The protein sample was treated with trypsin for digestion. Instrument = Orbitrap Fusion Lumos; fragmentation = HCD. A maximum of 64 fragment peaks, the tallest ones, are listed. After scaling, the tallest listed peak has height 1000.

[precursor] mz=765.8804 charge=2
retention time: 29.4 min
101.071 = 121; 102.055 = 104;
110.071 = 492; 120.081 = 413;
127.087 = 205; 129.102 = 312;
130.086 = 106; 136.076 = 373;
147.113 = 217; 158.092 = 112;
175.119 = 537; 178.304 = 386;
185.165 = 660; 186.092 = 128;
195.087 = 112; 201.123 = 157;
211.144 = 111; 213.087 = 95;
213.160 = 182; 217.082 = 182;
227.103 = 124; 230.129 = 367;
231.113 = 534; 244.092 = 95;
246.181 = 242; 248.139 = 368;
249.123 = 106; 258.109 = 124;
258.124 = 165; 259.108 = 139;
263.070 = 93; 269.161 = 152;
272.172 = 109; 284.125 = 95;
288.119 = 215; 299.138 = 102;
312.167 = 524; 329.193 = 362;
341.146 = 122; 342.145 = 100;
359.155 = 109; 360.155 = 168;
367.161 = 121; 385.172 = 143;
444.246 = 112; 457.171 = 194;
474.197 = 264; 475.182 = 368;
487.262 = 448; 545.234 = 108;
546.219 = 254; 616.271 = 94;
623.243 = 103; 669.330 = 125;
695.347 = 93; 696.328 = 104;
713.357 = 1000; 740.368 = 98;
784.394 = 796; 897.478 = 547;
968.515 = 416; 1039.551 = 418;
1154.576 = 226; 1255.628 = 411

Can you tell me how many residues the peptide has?
15 residues long.

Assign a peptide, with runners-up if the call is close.
QFTDAALAPEGTPGR
Reliability: 99%
Other possibilities: nothing close

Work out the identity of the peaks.
a(1) = 101.07, immonium E = 102.06, immonium F = 120.08, y(1)-NH3 = 158.09, y(1) = 175.12, int(TD) = 217.08, int(PE) = 227.10, int(FT-H2O) = 231.11, a(2) = 248.14, int(FT) = 249.12, int(DAA) = 258.11, b(2)-H2O = 258.12, b(2)-NH3 = 259.11, int(PEG) = 284.13, int(TDA) = 288.12, y(3)-NH3 = 312.17, y(3) = 329.19, int(TDAA) = 359.16, b(3)-NH3 = 360.16, int(PEGT) = 385.17, b(4)-H2O = 474.20, b(4)-NH3 = 475.18, y(5) = 487.26, b(5)-H2O = 545.23, b(5)-NH3 = 546.22, b(6)-H2O = 616.27, y(7)-H2O = 695.35, y(7)-NH3 = 696.33, y(7) = 713.36, y(8) = 784.39, y(9) = 897.48, y(10) = 968.52, y(11) = 1039.55, y(12) = 1154.58, y(13) = 1255.63

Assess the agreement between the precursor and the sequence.
The error is -0.8 ppm relative to the theoretical m/z of 765.8810.

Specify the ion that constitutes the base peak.
m/z 713.357 is labelled y(7), which refers to the last 7 residues (PEGTPGR), charge 1+.